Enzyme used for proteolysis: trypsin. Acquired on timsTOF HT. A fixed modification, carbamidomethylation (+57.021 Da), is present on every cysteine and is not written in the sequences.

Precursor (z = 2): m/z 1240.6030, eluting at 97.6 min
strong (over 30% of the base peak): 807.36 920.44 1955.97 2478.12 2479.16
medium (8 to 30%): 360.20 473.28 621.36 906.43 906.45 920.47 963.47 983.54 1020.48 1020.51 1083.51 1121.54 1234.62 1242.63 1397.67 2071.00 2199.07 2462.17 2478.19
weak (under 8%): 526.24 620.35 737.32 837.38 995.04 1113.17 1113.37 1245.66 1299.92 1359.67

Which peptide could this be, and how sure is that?
(-17.03)-QGLGADPNALYYITGGGNDFLQGR, probability 99%

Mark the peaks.
360.20	y3 +QGR
473.28	y4 +L
620.35	y5 +F
906.45	y8 +GND
963.47	y9 +G
1020.48	y10 +G
1121.54	y11 +T
1234.62	y12 +I
1397.67	y13 +Y
1955.97	y18
2071.00	y19 +D
2199.07	y21 +GA
807.36	b9
920.44	b10 +L
1083.51	b11 +Y
1359.67	b13 +YI

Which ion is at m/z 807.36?
It is b9 at m/z 807.36: the first 9 residues (QGLGADPNA), charge 1+.